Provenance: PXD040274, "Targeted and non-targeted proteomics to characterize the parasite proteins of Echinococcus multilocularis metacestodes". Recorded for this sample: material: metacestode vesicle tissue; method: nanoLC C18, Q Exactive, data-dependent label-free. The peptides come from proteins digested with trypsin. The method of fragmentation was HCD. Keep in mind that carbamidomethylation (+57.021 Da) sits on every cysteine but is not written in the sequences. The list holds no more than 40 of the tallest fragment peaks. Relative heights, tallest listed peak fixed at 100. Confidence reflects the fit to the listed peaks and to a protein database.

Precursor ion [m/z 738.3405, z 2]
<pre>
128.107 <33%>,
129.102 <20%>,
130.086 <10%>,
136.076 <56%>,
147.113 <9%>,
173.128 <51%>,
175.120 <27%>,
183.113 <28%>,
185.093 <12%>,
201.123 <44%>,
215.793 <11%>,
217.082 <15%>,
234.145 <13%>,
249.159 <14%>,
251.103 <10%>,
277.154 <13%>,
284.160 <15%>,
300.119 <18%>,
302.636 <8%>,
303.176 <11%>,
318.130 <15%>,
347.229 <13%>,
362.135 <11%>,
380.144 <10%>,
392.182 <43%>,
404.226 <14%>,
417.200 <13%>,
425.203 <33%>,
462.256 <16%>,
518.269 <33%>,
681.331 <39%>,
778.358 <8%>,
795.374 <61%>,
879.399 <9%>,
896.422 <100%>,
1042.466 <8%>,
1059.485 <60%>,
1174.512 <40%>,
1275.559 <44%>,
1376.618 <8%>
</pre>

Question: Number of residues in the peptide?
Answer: It has 12 residues.

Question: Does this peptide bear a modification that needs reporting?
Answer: No, there is none to report.

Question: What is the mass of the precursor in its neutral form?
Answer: It comes to 1474.666 Da, via (m/z − 1.00728) × 2.

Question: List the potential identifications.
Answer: VTTDYTNYNTQR
Reliability: confident

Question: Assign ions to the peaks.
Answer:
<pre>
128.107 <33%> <?>,
129.102 <20%> <?>,
130.086 <10%> <?>,
136.076 <56%> <Y immonium>,
147.113 <9%> <?>,
173.128 <51%> <a(2)>,
175.120 <27%> <y(1)>,
183.113 <28%> <b(2)-H2O>,
185.093 <12%> <?>,
201.123 <44%> <b(2)>,
215.793 <11%> <?>,
217.082 <15%> <int TD>,
234.145 <13%> <?>,
249.159 <14%> <?>,
251.103 <10%> <?>,
277.154 <13%> <?>,
284.160 <15%> <b(3)-H2O>,
300.119 <18%> <int TTD-H2O>,
302.636 <8%> <?>,
303.176 <11%> <y(2)>,
318.130 <15%> <int TTD>,
347.229 <13%> <?>,
362.135 <11%> <int TDY-H2O>,
380.144 <10%> <int TDY>,
392.182 <43%> <?>,
404.226 <14%> <y(3)>,
417.200 <13%> <b(4)>,
425.203 <33%> <?>,
462.256 <16%> <?>,
518.269 <33%> <y(4)>,
681.331 <39%> <y(5)>,
778.358 <8%> <?>,
795.374 <61%> <y(6)>,
879.399 <9%> <y(7)-NH3>,
896.422 <100%> <y(7)>,
1042.466 <8%> <y(8)-NH3>,
1059.485 <60%> <y(8)>,
1174.512 <40%> <y(9)>,
1275.559 <44%> <y(10)>,
1376.618 <8%> <y(11)>
</pre>

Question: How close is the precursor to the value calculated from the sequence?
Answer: m/z calculated: 738.3417. Resulting error: -1.6 ppm.

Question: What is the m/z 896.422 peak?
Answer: Ion: y(7). m/z: 896.422. Corresponds to the last 7 residues (TNYNTQR), charge 1+.

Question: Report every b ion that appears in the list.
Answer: b2 and b4.